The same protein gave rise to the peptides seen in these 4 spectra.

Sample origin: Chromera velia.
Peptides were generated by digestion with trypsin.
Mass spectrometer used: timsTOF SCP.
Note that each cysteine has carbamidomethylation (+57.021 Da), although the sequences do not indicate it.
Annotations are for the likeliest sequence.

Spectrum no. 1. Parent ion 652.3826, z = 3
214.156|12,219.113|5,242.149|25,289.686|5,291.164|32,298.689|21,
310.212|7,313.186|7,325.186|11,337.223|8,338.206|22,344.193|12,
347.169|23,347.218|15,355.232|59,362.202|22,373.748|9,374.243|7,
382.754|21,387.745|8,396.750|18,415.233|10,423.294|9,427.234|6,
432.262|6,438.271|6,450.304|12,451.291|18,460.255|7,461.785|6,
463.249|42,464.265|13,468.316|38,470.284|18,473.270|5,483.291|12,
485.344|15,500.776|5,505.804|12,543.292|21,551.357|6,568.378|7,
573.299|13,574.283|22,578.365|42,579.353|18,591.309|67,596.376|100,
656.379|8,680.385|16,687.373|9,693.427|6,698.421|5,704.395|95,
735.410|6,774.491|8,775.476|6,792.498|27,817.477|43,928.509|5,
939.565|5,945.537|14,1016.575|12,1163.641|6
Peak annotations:
291.16 → y3
362.20 → y4
463.25 → y5
591.31 → y6
704.40 → y7
817.48 → y8
945.54 → y9
473.27 → y9²⁺
1016.58 → y10
1163.64 → y11
680.39 → y13²⁺
242.15 → b2
355.23 → b3
468.32 → b4
596.38 → b5
693.43 → b6
792.50 → b7
939.57 → b8
344.19 → y4-H2O
573.30 → y6-H2O
574.28 → y6-NH3
687.37 → y7-NH3
928.51 → y9-NH3
464.27 → y9-H2O²⁺
735.41 → y14-H2O²⁺
337.22 → b3-H2O
338.21 → b3-NH3
450.30 → b4-H2O
451.29 → b4-NH3
578.37 → b5-H2O
579.35 → b5-NH3
774.49 → b7-H2O
775.48 → b7-NH3
214.16 → a2
568.38 → a5
219.11 → int FA
313.19 → int AQL
325.19 → int QPV
347.17 → int FAQ
415.23 → int PVFA
438.27 → int LQPV
460.26 → int FAQL
483.29 → int QLIQ
543.29 → int PVFAQ
656.38 → int PVFAQL
Suggested sequence: QILLQPVFAQLIQTASGK
P(correct): 0.99
Could also be: n/a

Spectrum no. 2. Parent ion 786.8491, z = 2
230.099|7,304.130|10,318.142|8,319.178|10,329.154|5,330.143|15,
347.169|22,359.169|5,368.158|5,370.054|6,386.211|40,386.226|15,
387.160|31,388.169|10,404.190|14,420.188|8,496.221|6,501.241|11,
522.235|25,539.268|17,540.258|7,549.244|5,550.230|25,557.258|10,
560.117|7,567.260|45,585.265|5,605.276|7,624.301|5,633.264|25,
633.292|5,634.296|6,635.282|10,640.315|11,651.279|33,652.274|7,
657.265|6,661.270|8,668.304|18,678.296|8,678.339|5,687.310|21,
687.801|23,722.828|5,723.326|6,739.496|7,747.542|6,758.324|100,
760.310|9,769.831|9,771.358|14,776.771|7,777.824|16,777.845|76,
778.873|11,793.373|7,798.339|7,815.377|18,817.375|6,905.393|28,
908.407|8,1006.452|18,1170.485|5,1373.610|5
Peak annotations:
386.21 → y4
501.24 → y5
661.27 → y6
758.32 → y7
905.39 → y8
1006.45 → y9
585.27 → y10²⁺
1373.61 → y12
687.31 → y12²⁺
722.83 → y13²⁺
347.17 → b3
404.19 → b4
567.26 → b5
668.30 → b6
815.38 → b7
678.30 → y12-H2O²⁺
330.14 → b3-NH3
387.16 → b4-NH3
549.24 → b5-H2O
550.23 → b5-NH3
651.28 → b6-NH3
798.34 → b7-NH3
319.18 → a3
777.85 → p-H2O²⁺
368.16 → int FGY
723.33 → y13²⁺+i
Suggested sequence: QAFGYTFPCDGPGR
P(correct): 0.99
Could also be: n/a

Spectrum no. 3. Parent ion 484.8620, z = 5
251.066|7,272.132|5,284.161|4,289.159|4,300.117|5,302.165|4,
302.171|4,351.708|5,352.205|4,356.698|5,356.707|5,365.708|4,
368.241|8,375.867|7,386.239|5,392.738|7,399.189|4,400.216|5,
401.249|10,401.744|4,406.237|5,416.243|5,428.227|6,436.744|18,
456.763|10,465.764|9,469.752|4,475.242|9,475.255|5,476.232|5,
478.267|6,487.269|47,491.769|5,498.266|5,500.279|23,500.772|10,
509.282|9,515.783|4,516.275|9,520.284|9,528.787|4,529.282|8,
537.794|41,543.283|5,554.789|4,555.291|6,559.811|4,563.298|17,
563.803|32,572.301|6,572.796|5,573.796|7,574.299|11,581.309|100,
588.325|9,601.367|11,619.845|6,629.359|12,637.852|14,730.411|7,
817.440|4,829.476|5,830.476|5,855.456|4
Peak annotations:
289.16 → y2
475.24 → y3
588.33 → y4
436.74 → y6²⁺
487.27 → y7²⁺
537.79 → y8²⁺
581.31 → y9²⁺
637.85 → y10²⁺
401.25 → b4
516.28 → b5
629.36 → b6
730.41 → b7
365.71 → b7²⁺
829.48 → b8
465.76 → b9²⁺
509.28 → b10²⁺
573.80 → b11²⁺
272.13 → y2-NH3
855.46 → y6-NH3
428.23 → y6-NH3²⁺
478.27 → y7-H2O²⁺
528.79 → y8-H2O²⁺
529.28 → y8-NH3²⁺
572.30 → y9-H2O²⁺
572.80 → y9-NH3²⁺
498.27 → b5-H2O
356.71 → b7-H2O²⁺
406.24 → b8-H2O²⁺
456.76 → b9-H2O²⁺
500.28 → b10-H2O²⁺
500.77 → b10-NH3²⁺
601.37 → a6
284.16 → int TVT-H2O
302.17 → int TVT
Suggested sequence: SKGKDITVTSELSTTQRLWNR
P(correct): 0.99
Could also be: n/a

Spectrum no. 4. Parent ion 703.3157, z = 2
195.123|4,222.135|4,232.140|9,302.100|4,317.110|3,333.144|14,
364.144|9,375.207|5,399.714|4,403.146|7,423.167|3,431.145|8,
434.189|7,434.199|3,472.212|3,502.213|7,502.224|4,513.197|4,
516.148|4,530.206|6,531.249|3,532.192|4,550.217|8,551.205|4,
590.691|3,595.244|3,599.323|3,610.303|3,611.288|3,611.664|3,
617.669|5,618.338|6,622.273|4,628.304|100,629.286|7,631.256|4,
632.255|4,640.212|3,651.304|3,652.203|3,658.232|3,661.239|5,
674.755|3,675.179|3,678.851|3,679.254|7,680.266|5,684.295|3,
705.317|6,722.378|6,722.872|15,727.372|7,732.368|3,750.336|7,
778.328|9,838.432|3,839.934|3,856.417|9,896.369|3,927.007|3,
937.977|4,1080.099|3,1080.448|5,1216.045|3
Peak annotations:
232.14 → y2
434.20 → y4
531.25 → y5
628.30 → y6
727.37 → y7
856.42 → y8
364.14 → b3
550.22 → b5
679.25 → b6
778.33 → b7
610.30 → y6-H2O
611.29 → y6-NH3
661.24 → b6-H2O
302.10 → int DGE
403.15 → int TDGE
Suggested sequence: FTDGEEVPPSDGR
P(correct): 0.99
Could also be: n/a

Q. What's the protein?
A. photosystem I (psaB, D9IXI4).

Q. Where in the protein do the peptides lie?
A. FTDGEEVPPSDGR (47-59), SKGKDITVTSELSTTQRLWNR (318-338), QILLQPVFAQLIQTASGK (863-880), QAFGYTFPCDGPGR (959-972).

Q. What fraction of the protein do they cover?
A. Covered: 66 of 1139 residues = 6%.